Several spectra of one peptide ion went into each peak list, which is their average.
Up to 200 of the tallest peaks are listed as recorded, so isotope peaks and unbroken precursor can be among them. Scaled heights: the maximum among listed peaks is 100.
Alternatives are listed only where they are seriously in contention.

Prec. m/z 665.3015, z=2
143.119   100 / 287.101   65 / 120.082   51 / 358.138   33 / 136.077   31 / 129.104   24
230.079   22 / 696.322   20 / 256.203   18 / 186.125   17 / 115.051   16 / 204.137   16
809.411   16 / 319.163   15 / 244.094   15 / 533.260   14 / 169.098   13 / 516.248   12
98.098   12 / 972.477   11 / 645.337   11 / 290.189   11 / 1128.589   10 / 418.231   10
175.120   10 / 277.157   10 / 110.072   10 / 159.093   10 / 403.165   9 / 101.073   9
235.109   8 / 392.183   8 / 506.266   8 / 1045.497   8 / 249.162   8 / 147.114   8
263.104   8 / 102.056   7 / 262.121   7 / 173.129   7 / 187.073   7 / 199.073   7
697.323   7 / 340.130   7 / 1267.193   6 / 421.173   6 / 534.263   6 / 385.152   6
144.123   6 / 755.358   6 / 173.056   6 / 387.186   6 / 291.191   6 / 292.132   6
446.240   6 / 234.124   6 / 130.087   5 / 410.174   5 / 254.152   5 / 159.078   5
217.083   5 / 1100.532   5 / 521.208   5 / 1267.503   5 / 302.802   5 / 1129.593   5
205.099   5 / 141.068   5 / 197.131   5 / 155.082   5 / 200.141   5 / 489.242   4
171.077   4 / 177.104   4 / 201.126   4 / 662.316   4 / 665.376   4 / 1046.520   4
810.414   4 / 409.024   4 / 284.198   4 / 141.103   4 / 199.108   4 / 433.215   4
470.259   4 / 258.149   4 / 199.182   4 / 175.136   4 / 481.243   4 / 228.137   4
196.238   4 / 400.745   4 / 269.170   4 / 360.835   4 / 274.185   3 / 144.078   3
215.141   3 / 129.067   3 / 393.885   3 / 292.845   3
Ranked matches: {"[Carbamyl]-ADGAYLYDVDGK": "99%"}
Calculated monoisotopic mass: 1328.5885 Da
Matched intensity: 39%
Protein match: Glutamate-1-semialdehyde 2,1-aminomutase (hemL, P23893)
Residues the ladder does not order: none
Peak identities: 287.10 -> b3; 358.14 -> b4; 136.08 -> immonium Y; 129.10 -> y1-18; 230.08 -> b2; 696.32 -> y6; 186.13 -> y2-18; 115.05 -> b1; 204.14 -> y2; 809.41 -> y7; 319.16 -> y3; 244.09 -> internal DGA; 533.26 -> y5; 972.48 -> y8; 418.23 -> y4; 392.18 -> internal LYD; 147.11 -> y1; 697.32 -> y6 iso1; 340.13 -> b4-18; 534.26 -> y5 iso1; 292.13 -> internal GAY; 130.09 -> y1-17; 1100.53 -> y10; 521.21 -> b5; 810.41 -> y7 iso1

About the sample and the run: Derived from Escherichia coli. Dissociation method: HCD.